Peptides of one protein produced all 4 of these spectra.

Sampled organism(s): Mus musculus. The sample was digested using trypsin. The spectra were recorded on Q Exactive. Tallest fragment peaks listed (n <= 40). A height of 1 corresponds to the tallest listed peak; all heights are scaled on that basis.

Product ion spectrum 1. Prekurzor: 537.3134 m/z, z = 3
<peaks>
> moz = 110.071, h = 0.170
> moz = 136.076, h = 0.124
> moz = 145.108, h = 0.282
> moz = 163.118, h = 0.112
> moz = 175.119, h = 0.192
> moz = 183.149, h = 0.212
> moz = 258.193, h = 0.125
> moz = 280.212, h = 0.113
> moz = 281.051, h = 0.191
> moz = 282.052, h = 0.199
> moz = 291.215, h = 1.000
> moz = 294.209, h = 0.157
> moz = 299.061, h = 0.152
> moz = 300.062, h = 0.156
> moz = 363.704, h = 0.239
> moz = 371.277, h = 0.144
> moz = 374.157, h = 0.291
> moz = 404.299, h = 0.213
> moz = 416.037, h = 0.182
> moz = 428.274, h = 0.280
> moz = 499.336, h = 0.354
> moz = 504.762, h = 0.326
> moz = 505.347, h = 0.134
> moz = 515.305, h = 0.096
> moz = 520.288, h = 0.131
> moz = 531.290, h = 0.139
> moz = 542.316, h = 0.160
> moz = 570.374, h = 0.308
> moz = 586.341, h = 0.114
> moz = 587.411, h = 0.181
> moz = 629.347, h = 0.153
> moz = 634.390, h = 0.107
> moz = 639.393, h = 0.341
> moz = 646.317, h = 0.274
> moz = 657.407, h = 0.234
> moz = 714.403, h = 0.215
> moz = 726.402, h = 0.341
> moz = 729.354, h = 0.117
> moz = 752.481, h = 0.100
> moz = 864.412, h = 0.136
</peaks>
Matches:
1. [+144.1021]-IIQASLNPSNHK[+144.1021] (99%)
Explained peaks:
291.215: y1+ +K[+144.1021]
428.274: y2+ +H
542.316: y3+ +N
629.347: y4+ +S
726.402: y5+ +P
363.704: y5++
258.193: b1+ +[+144.1021]-I
371.277: b2+ +I
499.336: b3+ +Q
570.374: b4+ +A
657.407: b5+ +S
639.393: b5-H2O+
752.481: b6-H2O+
110.071: immonium H
145.108: whole tag

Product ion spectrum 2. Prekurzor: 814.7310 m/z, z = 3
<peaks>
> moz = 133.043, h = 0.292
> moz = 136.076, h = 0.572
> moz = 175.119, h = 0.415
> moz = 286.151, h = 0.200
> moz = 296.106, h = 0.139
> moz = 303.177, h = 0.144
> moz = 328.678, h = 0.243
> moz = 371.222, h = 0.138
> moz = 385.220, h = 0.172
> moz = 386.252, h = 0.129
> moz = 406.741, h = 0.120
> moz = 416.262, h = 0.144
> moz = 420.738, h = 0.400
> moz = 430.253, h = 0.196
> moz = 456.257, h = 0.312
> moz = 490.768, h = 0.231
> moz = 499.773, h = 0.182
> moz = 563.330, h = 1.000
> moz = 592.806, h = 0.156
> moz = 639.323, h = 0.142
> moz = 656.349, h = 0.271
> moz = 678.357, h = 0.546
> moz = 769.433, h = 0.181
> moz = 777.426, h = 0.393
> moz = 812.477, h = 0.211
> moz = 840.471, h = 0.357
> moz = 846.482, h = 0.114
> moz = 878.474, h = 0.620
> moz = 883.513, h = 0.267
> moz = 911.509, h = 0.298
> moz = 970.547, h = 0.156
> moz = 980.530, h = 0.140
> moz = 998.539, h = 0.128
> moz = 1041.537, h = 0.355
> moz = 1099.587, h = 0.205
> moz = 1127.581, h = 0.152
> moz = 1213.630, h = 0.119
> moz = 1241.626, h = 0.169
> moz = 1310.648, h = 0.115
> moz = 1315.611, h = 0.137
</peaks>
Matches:
1. [+144.1021]-ERPELAASEGGC[+57.0215]YTVDFLQR (99%)
Explained peaks:
175.119: y1+ +R
303.177: y2+ +Q
416.262: y3+ +L
563.330: y4+ +F
678.357: y5+ +D
777.426: y6+ +V
878.474: y7+ +T
1041.537: y8+ +Y
1315.611: y11+ +GGC[+57.0215]
430.253: b2+ +[+144.1021]-ER
656.349: b4+ +PE
328.678: b4++
769.433: b5+ +L
385.220: b5++
840.471: b6+ +A
420.738: b6++
911.509: b7+ +A
456.257: b7++
998.539: b8+ +S
499.773: b8++
1127.581: b9+ +E
592.806: b10++ +G
1241.626: b11+ +G
286.151: y2-NH3+
639.323: b4-NH3+
980.530: b8-H2O+
490.768: b8-H2O++
812.477: a6+
883.513: a7+
970.547: a8+
1099.587: a9+
1213.630: a11+
133.043: immonium C(cam)
136.076: immonium Y

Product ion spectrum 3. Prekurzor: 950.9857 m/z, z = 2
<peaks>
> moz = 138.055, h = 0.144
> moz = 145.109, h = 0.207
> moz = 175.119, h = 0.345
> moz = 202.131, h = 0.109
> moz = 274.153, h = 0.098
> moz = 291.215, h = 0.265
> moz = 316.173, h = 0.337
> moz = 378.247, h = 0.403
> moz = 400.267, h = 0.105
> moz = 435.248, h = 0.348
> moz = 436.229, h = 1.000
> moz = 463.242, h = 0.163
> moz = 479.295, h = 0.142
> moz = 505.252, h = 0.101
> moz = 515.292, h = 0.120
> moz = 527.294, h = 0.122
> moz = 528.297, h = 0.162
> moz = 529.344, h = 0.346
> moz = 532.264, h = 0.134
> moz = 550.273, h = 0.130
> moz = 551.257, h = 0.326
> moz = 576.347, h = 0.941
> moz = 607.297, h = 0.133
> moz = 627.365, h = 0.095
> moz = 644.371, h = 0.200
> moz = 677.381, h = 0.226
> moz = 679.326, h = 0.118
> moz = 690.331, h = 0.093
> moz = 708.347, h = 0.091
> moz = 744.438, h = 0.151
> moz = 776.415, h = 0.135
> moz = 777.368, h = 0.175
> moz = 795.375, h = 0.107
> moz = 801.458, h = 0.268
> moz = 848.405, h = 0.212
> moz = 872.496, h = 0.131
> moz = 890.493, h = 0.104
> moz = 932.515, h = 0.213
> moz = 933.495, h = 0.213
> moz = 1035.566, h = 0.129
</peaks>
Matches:
1. [+144.1021]-GNFSGTSAYAGPAPTSK[+144.1021] (99%)
Explained peaks:
291.215: y1+ +K[+144.1021]
378.247: y2+ +S
479.295: y3+ +T
576.347: y4+ +P
744.438: y6+ +PA
801.458: y7+ +G
872.496: y8+ +A
1035.566: y9+ +Y
202.131: b1+ +[+144.1021]-G
316.173: b2+ +N
463.242: b3+ +F
550.273: b4+ +S
607.297: b5+ +G
708.347: b6+ +T
795.375: b7+ +S
532.264: b4-H2O+
690.331: b6-H2O+
777.368: b7-H2O+
848.405: b8-H2O+
435.248: a3+
145.109: whole tag

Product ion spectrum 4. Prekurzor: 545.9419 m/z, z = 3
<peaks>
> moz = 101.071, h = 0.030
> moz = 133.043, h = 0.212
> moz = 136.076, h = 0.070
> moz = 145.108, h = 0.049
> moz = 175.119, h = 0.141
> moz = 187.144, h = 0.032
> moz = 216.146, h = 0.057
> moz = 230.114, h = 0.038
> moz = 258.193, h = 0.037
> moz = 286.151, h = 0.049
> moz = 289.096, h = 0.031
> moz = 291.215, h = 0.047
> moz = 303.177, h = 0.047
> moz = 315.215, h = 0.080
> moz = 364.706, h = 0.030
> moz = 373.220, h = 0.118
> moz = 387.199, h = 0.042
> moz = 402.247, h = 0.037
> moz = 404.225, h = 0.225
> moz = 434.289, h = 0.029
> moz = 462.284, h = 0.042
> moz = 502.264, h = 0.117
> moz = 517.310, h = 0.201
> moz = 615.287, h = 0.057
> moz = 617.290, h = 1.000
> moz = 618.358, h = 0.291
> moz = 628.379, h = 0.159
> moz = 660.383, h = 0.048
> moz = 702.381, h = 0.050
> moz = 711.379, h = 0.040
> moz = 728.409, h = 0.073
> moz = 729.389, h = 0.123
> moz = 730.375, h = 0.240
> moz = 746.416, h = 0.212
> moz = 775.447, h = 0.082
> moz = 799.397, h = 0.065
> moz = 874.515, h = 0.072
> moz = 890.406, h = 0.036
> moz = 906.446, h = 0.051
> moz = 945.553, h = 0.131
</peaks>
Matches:
1. [+144.1021]-LDEDLC[+57.0215]QTLTQR (99%)
Explained peaks:
175.119: y1+ +R
303.177: y2+ +Q
404.225: y3+ +T
517.310: y4+ +L
618.358: y5+ +T
746.416: y6+ +Q
906.446: y7+ +C[+57.0215]
258.193: b1+ +[+144.1021]-L
373.220: b2+ +D
502.264: b3+ +E
617.290: b4+ +D
730.375: b5+ +L
890.406: b6+ +C[+57.0215]
286.151: y2-NH3+
387.199: y3-NH3+
728.409: y6-H2O+
729.389: y6-NH3+
364.706: y6-H2O++
702.381: a5+
230.114: internal-QT
289.096: internal-C[+57.0215]Q
101.071: immonium Q
133.043: immonium C(cam)
145.108: whole tag

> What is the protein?
Speriolin (Spatc1, Q148B6).

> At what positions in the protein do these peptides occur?
GNFSGTSAYAGPAPTSK (271-287), IIQASLNPSNHK (369-380), LDEDLCQTLTQR (381-392), ERPELAASEGGCYTVDFLQR (426-445).

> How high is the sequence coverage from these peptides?
61 of 480 residues, which is 13%.